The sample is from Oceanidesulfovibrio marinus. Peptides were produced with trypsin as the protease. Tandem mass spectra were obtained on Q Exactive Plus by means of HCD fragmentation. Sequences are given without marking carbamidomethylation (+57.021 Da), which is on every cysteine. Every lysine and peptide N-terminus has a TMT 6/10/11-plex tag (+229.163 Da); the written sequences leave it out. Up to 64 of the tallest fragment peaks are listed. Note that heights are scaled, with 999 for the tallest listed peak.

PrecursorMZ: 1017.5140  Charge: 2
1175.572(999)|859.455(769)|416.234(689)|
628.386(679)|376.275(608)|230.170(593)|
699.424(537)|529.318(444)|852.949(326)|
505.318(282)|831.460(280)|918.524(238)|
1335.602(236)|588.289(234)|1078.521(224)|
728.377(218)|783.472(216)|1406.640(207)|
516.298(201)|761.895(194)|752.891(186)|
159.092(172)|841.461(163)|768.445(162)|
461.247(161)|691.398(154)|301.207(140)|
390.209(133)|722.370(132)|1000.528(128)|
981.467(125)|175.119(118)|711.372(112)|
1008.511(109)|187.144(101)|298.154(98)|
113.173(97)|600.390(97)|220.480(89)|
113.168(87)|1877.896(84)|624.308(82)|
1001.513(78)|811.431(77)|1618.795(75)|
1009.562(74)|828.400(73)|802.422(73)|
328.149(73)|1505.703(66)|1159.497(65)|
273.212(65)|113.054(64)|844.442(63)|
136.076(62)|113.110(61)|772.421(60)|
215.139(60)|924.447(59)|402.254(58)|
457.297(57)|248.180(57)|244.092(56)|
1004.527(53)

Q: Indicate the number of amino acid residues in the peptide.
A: 14 residues long.

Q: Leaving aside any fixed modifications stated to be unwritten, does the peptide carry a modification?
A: Yes, specifically oxidation on W10.

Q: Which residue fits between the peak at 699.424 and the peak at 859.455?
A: For a gap of 160.031, the match is cysteine (C) with carbamidomethylation, with residue mass 160.031.

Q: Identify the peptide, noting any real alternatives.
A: ADLVACPPGW[Oxidation]GCEK
Estimated confidence: highly likely

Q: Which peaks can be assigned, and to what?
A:
m/z 1175.572: y8
m/z 859.455: b6
m/z 416.234: b2
m/z 628.386: b4
m/z 376.275: y1
m/z 230.170: intact tag
m/z 699.424: b5
m/z 529.318: b3
m/z 505.318: y2
m/z 831.460: a6
m/z 1335.602: y9
m/z 588.289: y8(2+)
m/z 1078.521: y7
m/z 1406.640: y10
m/z 159.092: imm. W
m/z 301.207: b1
m/z 722.370: y4
m/z 981.467: y6
m/z 1008.511: precursor-18(2+)
m/z 600.390: a4
m/z 1618.795: y12
m/z 1505.703: y11
m/z 273.212: a1
m/z 924.447: y5

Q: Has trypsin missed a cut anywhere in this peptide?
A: The peptide contains none.

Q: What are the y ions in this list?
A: y1, y2, y4, y5, y6, y7, y8, y9, y10, y11 and y12.